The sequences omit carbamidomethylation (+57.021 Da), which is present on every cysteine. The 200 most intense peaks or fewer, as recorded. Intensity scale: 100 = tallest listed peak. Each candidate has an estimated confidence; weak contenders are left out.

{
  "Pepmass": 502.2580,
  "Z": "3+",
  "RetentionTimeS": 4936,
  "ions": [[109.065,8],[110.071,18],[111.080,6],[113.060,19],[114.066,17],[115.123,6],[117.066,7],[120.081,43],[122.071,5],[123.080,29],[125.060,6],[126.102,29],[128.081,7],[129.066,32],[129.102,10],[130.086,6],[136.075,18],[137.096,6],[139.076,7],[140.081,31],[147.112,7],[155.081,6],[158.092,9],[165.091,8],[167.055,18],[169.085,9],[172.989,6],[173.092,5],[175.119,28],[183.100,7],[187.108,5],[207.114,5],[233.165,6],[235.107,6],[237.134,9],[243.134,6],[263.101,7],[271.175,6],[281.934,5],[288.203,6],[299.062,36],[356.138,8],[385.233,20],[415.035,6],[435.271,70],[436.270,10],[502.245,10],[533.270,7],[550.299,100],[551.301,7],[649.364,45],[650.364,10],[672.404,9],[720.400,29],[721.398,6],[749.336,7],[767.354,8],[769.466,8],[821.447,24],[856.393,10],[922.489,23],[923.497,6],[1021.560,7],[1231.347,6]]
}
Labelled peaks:
175.119 → y1+ +R
288.203 → y2+ +L
435.271 → y3+ +F
550.299 → y4+ +D
649.364 → y5+ +V
720.400 → y6+ +A
821.447 → y7+ +T
922.489 → y8+ +T
1021.560 → y9+ +V
129.066 → b2+ +GA
856.393 → b9+
158.092 → y1-NH3+
271.175 → y2-NH3+
533.270 → y4-NH3+
767.354 → b8-H2O+
155.081 → internal TA-H2O
173.092 → internal TA
235.107 → internal DF-CO
237.134 → internal HV
263.101 → internal DF
356.138 → internal AM(+15.99)H
110.071 → immonium H
120.081 → immonium F
551.301 → y4+ isotope
650.364 → y5+ isotope
721.398 → y6+ isotope
923.497 → y8+ isotope
Possible sequences:
  GAAM(+15.99)HVTTAVDFLR (firm, 99%)
PTMs: oxidation on M4 | Formula: C65H105N19O20S | Monoisotopic mass: 1503.7504 Da | Precursor mass error: +1.2 ppm | Species: Chlamydomonas reinhardtii | Residues the ladder does not order: G1-A2, A3-H5

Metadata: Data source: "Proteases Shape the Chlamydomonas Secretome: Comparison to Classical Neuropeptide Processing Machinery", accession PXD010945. This sample is of Chlamydomonas reinhardtii origin. Conditions of this sample: material: soluble secretome of mating gametes; extract: SDS-PAGE gel slice, tryptic digest. Protease: trypsin. The data come from Orbitrap Fusion.